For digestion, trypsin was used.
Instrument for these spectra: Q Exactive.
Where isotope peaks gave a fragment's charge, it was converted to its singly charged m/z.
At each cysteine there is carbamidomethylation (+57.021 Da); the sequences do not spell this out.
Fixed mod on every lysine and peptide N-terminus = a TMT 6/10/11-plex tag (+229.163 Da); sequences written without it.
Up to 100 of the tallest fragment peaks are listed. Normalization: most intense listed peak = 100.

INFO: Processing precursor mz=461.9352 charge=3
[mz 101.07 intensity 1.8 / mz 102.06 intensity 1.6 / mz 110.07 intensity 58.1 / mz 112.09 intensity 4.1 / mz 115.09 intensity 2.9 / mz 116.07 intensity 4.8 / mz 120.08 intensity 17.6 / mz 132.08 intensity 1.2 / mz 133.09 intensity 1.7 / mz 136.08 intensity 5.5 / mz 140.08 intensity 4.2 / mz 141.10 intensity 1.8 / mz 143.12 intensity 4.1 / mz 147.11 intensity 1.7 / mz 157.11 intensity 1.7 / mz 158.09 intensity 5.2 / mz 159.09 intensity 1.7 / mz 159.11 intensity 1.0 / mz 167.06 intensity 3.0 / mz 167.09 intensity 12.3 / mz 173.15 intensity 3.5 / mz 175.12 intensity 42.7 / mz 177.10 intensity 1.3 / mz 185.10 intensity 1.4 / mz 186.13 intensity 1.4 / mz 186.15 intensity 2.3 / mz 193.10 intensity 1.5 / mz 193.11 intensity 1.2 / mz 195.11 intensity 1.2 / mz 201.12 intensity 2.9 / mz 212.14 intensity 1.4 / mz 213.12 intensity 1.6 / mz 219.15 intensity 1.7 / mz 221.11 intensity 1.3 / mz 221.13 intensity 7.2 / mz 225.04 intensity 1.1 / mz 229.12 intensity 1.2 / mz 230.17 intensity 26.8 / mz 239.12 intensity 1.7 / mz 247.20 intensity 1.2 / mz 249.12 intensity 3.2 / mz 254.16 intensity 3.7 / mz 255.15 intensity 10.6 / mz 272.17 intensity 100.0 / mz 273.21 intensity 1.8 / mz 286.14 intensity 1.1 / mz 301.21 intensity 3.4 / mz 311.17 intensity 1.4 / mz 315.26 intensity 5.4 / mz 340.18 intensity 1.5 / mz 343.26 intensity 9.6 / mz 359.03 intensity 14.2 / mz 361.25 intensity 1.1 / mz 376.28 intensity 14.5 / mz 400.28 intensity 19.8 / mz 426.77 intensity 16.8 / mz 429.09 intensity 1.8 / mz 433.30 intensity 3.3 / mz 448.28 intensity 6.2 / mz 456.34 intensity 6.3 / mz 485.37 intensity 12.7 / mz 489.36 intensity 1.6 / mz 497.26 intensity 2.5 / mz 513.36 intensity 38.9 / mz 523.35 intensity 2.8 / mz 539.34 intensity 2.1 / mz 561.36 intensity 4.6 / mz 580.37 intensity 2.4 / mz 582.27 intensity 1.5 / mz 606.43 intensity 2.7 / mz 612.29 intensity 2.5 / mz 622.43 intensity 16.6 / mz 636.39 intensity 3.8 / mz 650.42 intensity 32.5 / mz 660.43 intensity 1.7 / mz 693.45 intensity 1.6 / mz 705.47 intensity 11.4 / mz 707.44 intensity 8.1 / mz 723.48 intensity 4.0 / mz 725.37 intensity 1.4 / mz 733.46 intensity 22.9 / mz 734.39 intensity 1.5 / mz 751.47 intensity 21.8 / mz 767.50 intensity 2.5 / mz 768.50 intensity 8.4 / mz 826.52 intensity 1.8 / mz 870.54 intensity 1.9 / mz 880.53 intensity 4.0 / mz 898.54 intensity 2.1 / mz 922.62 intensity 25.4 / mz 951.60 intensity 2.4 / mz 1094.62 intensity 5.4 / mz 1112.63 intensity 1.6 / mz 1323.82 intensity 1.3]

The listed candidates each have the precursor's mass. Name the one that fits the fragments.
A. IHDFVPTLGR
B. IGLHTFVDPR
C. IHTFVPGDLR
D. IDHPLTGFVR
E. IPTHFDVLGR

Candidate B. Ion matches (b and y): 2 for A, 10 for B, 2 for C, 2 for D and 2 for E.

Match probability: 99%
Fragment assignments: [(110.07, "imm(H)"), (112.09, "imm(R-17)"), (120.08, "imm(F)"), (157.11, "y1-18"), (158.09, "y1-17"), (175.12, "y1"), (221.11, "int. HT-18"), (221.13, "int. TF-28"), (230.17, "tag ion"), (239.12, "int. HT"), (249.12, "int. TF"), (254.16, "y2-18"), (255.15, "y2-17"), (272.17, "y2"), (315.26, "a1"), (343.26, "b1"), (400.28, "b2"), (485.37, "a3"), (513.36, "b3"), (622.43, "a4"), (650.42, "b4"), (723.48, "a5"), (733.46, "b5-18"), (734.39, "y6"), (751.47, "b5"), (870.54, "a6"), (880.53, "b6-18"), (898.54, "b6"), (1094.62, "b8-18"), (1112.63, "b8")]